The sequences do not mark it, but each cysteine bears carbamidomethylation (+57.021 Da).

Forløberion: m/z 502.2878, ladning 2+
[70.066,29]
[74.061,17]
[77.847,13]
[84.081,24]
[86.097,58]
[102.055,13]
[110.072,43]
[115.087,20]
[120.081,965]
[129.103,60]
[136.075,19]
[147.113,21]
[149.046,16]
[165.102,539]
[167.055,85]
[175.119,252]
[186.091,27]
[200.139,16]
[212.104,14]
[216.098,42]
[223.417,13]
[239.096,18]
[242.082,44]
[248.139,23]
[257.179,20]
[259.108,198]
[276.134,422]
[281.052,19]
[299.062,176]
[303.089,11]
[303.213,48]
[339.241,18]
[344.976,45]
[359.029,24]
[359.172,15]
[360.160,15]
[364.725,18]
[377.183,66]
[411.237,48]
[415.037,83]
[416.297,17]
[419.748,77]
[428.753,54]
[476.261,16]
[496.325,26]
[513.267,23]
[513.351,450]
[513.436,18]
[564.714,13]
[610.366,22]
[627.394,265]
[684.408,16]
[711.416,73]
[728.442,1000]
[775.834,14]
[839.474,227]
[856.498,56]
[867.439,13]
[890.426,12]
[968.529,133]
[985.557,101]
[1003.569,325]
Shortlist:
1. FQTNPIKR (99%)
Elemental formula: C45H74N14O12; Theoretical neutral mass: 1002.5611 Da; Intensity explained: 74%; Bond coverage: 7 of 7; Observed mass: 1002.561 Da
Peak annotations: [(70.066, "P immonium"), (74.061, "T immonium"), (84.081, "K-NH3 immonium"), (86.097, "L/I immonium"), (120.081, "F immonium"), (175.119, "y1"), (212.104, "int. NP"), (216.098, "int. TN"), (248.139, "a2"), (257.179, "y4++"), (259.108, "b2-NH3"), (276.134, "b2"), (303.213, "y2"), (339.241, "int. PIK"), (359.172, "b3-H2O"), (360.160, "b3-NH3"), (364.725, "y6++"), (377.183, "b3"), (416.297, "y3"), (419.748, "y7-H2O++"), (428.753, "y7++"), (496.325, "y4-NH3"), (513.351, "y4"), (610.366, "y5-NH3"), (627.394, "y5"), (711.416, "y6-NH3"), (728.442, "y6"), (839.474, "y7-NH3"), (856.498, "y7"), (1003.569, "precursor")]

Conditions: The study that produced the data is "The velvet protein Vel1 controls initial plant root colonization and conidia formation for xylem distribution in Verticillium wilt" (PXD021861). The biological material was derived from Verticillium dahliae JR2. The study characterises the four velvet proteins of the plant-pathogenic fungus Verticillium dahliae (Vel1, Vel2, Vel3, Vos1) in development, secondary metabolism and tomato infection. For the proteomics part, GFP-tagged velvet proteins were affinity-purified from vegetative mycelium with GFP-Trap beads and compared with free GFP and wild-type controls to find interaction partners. Recorded for this sample: strain: JR2; material: mycelium; medium: potato dextrose medium; time: 72 h growth; extract: GFP-Trap affinity pull-down. Enzymatic digestion was performed using trypsin. MS instrument: Q Exactive HF. Peaks come from MaxQuant's processed lists, in which most multiply charged fragments are given as 1+.